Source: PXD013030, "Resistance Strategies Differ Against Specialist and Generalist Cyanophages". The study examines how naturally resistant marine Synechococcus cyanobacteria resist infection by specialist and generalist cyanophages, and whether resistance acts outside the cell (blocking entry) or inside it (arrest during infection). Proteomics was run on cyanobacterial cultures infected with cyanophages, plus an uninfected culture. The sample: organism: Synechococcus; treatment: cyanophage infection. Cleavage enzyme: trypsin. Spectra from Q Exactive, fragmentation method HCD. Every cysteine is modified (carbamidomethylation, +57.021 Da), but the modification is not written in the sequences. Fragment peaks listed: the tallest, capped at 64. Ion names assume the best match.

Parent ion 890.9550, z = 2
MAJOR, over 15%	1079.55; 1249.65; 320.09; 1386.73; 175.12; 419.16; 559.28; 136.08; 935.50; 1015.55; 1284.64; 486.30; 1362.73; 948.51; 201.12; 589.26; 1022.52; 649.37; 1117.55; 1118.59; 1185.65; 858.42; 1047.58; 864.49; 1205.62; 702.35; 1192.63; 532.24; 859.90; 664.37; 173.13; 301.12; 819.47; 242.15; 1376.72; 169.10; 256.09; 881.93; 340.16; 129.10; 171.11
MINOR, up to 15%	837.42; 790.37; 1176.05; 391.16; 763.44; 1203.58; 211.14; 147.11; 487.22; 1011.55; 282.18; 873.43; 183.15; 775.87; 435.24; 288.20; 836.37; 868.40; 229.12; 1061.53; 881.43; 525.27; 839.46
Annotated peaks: {"y1": 175.12, "b3-64": 256.09, "y2": 288.20, "b3": 320.09, "a4": 391.16, "b4": 419.16, "y3": 435.24, "b6-64": 525.27, "b5": 532.24, "b6": 589.26, "b7": 702.35, "y9": 935.50, "y11-64": 1015.55, "y10": 1022.52, "y11-18": 1061.53, "y11": 1079.55, "y13-64": 1185.65, "y12": 1192.63, "y13": 1249.65, "y14": 1362.73}
Sequence: DGM[Oxidation]VLGLGSGSTAALM[Oxidation]IR (probable, 90%)
Modifications: oxidation on M3 and oxidation on M16
Molecular formula: C73H129N21O26S2
Intensity explained: 44%
Order taken from the database: D1-M3, G10-L15